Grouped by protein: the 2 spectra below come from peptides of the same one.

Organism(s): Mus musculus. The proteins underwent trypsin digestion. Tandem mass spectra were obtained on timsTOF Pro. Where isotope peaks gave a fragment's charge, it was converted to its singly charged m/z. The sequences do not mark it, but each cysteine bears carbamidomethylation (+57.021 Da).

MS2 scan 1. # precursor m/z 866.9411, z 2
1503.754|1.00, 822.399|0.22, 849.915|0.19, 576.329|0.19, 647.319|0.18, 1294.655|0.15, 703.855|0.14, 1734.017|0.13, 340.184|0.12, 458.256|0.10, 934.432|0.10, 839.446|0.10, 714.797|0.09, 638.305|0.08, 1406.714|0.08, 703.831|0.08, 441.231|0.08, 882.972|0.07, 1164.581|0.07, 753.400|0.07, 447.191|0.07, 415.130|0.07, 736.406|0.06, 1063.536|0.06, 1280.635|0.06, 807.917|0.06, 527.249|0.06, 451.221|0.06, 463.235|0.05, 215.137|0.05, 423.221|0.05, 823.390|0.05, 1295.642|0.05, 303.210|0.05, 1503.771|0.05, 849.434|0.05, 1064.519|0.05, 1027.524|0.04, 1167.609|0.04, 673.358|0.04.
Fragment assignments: [(303.210, "y2"), (340.184, "int. PLE"), (423.221, "b4-NH3"), (441.231, "int. PLET"), (576.329, "y4"), (638.305, "y10-H2O 2+"), (647.319, "y10 2+"), (673.358, "y5-H2O"), (703.855, "y11 2+"), (807.917, "y13-NH3 2+"), (822.399, "y6"), (1063.536, "y8"), (1164.581, "y9"), (1406.714, "y11"), (1503.771, "y12")]
Peptide matches:
1) TQPLETLQMDCLKR (99%)

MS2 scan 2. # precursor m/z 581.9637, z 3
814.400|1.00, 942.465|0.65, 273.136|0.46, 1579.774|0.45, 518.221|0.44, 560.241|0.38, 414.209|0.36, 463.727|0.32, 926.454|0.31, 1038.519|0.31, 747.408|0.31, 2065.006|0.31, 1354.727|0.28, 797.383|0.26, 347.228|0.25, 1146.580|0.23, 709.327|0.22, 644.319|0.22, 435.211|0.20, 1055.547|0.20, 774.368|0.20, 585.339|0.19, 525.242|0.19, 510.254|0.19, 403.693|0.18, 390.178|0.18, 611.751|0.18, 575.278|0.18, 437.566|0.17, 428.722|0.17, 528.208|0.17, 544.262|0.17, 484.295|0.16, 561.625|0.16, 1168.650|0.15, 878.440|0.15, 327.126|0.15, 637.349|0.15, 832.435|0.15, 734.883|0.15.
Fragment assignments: [(347.228, "y3"), (390.178, "b3"), (484.295, "y4"), (585.339, "y5"), (734.883, "y12 2+"), (797.383, "y7-NH3"), (814.400, "y7"), (942.465, "y8"), (1038.519, "y9-NH3"), (1055.547, "y9"), (1168.650, "y10"), (1354.727, "y11"), (1579.774, "b13-H2O")]
Peptide matches:
1) FQNWLLQDNTHSIK (99%)

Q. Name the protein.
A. Fibrous sheath-interacting protein 2 (Fsip2, A2ARZ3).